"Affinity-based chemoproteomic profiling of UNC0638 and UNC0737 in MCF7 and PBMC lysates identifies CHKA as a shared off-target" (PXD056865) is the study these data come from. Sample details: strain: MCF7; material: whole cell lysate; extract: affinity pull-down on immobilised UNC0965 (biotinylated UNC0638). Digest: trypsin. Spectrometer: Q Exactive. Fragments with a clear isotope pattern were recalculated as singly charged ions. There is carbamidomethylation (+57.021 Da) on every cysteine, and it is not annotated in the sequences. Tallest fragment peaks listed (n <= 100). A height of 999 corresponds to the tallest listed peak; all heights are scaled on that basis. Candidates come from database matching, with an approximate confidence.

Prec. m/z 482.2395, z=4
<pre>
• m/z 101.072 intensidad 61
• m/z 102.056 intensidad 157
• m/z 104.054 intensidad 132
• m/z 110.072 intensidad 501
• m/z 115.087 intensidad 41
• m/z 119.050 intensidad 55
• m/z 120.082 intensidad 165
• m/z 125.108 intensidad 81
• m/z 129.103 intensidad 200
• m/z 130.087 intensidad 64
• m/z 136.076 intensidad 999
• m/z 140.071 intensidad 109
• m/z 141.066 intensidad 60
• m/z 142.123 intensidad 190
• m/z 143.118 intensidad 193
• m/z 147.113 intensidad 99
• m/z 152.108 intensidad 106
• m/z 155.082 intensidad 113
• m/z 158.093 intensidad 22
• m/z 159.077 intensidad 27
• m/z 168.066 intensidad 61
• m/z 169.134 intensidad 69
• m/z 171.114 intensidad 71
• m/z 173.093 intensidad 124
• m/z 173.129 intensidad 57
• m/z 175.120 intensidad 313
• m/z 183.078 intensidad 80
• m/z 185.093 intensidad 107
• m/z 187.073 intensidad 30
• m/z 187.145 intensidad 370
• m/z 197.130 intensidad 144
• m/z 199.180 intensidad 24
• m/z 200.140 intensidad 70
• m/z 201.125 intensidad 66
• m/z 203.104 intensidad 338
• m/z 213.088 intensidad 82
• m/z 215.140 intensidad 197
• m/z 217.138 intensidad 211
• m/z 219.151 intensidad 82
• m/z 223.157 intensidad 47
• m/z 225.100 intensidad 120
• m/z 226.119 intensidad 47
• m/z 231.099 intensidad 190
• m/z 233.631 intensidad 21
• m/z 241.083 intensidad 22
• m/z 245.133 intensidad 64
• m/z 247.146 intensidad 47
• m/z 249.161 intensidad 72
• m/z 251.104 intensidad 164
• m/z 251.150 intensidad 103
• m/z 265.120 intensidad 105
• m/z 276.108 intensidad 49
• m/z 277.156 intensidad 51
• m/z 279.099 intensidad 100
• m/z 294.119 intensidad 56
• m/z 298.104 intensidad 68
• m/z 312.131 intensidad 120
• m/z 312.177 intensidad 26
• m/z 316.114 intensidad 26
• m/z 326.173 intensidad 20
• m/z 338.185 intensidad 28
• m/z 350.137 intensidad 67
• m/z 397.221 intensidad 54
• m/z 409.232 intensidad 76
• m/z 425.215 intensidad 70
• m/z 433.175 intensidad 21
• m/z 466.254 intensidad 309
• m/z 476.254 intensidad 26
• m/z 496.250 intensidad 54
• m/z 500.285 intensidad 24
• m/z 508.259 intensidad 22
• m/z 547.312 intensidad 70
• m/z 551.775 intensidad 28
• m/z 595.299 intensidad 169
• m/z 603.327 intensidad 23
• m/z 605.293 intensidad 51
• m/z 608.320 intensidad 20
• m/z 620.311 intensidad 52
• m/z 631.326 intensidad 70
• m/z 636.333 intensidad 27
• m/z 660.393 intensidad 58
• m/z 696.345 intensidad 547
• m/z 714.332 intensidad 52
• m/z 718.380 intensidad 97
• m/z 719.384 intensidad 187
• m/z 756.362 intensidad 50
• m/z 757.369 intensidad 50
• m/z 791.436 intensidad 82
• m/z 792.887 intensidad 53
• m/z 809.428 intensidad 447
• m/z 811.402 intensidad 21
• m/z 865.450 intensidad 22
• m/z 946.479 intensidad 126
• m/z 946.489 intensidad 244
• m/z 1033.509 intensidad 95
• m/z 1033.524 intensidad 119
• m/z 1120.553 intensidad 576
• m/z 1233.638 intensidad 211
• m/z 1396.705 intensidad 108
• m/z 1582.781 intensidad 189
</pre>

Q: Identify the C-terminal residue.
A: Residue: arginine (R).

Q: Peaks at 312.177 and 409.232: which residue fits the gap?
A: That is a gap of 97.055, so it matches proline (P) (residue mass 97.053).

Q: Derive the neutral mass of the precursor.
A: Result 1924.929 Da; calc: (m/z − 1.00728) × 4.

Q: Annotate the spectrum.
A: 136.076 (imm. Y); 1120.553 (y10); 696.345 (y6); 110.072 (imm. H); 809.428 (y7); 187.145 (a2); 203.104 (internal TE-CO); 175.120 (y1); 466.254 (y4); 946.489 (y8); 1233.638 (y11); 215.140 (b2); 231.099 (internal TE); 1582.781 (y14); 595.299 (y5); 251.104 (internal DY-CO); 102.056 (imm. E); 197.130 (b2-H2O); 312.131 (internal SSH); 225.100 (internal SH); 1033.524 (y9); 155.082 (internal GP); 1396.705 (y12); 251.150 (internal HL); 279.099 (internal DY); 213.088 (internal TE-H2O); 409.232 (y3); 249.161 (internal YL-CO); 425.215 (internal LSSH); 298.104 (internal EAD-H2O); 350.137 (internal ADY); 201.125 (internal LS); 173.129 (internal LS-CO); 294.119 (internal SSH-H2O); 277.156 (internal YL); 756.362 (y13^2); 223.157 (internal HL-CO); 187.073 (internal AD); 551.775 (y10-H2O^2); 338.185 (internal SHL); 159.077 (internal AD-CO); 312.177 (y2); 316.114 (internal EAD); 508.259 (y9-H2O^2); 158.093 (y1-NH3); 233.631 (y4^2); 608.320 (y11-H2O^2); 326.173 (b3-H2O)

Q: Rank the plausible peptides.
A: LTEADYLSSHLTEGPHR (prob. 99%)

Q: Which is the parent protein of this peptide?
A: Tudor-interacting repair regulator protein (NUDT16L1, Q9BRJ7), residues 91 to 107.

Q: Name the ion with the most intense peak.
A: The peak at m/z 136.076 is the ion imm. Y, which here means the immonium ion of tyrosine.

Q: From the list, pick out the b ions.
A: b2.